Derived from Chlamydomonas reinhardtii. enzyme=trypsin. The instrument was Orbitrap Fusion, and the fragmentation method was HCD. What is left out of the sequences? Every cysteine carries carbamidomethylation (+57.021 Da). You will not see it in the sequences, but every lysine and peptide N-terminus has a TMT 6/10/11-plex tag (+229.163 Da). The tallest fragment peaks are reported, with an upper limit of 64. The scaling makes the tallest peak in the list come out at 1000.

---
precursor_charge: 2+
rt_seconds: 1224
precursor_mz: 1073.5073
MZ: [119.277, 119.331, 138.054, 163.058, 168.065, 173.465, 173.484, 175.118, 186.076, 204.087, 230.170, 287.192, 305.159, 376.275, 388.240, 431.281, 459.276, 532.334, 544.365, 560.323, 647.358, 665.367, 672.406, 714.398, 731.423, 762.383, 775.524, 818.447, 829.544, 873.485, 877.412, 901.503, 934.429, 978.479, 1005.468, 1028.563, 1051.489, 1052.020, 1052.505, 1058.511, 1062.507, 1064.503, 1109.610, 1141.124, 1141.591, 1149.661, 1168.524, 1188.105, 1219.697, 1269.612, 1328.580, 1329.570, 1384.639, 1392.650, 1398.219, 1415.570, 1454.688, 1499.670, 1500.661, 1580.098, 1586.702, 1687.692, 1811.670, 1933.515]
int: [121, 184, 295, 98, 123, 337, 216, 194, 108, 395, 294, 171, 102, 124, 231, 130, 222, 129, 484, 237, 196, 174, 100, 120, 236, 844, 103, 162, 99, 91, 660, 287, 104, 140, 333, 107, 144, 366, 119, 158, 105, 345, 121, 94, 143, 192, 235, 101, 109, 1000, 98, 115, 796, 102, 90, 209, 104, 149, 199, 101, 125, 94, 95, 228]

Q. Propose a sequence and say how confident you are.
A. GTATSN(deam)DGAYCSPALQFR, almost certain

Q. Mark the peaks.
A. 175.118 y1+ | 230.170 whole tag | 287.192 b1+ | 305.159 y2-NH3+ | 388.240 b2+ | 431.281 a3+ | 459.276 b3+ | 560.323 b4+ | 647.358 b5+ | 714.398 y6-NH3+ | 731.423 y6+ | 762.383 b6+ | 818.447 y7+ | 877.412 b7+ | 934.429 b8+ | 978.479 y8+ | 1005.468 b9+ | 1064.503 precursor-H2O++ | 1168.524 b10+ | 1269.612 y11+ | 1328.580 b11+ | 1384.639 y12+ | 1415.570 b12+ | 1499.670 y13+ | 1500.661 y13+ isotope | 1586.702 y14+